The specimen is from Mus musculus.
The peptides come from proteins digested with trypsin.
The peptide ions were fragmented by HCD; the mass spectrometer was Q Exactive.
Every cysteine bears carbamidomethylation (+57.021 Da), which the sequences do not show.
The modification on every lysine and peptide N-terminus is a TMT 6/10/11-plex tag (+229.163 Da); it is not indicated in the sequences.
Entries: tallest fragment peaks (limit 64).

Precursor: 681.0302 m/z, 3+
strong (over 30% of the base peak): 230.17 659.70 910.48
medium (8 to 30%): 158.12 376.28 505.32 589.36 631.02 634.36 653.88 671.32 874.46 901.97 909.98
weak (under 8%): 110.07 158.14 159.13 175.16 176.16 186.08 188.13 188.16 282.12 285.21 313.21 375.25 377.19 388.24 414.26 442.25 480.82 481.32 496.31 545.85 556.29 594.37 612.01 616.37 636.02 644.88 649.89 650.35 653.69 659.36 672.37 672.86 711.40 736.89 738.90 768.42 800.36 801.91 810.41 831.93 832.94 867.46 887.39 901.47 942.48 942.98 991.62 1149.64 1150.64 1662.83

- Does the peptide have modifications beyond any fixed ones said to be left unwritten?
  Reportable modification: yes; oxidation on M1.

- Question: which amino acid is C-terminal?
  The residue is lysine (K).

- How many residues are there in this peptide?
  11 amino acid residues.

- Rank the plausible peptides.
  M[Oxidation]ENDESVKEEK
Est. probability: 99%
Also possible: none

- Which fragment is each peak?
  230.17 intact tag, 376.28 y1, 442.25 b2-CH4SO, 496.31 y4++, 505.32 y2, 545.85 y5++, 556.29 b3-CH4SO, 589.36 y6++, 634.36 y3, 644.88 y7-H2O++, 653.88 y7++, 659.70 precursor-CH4SO+++, 671.32 b4-CH4SO, 711.40 y8++, 768.42 y9++, 800.36 b5-CH4SO, 832.94 y10++, 887.39 b6-CH4SO, 991.62 y4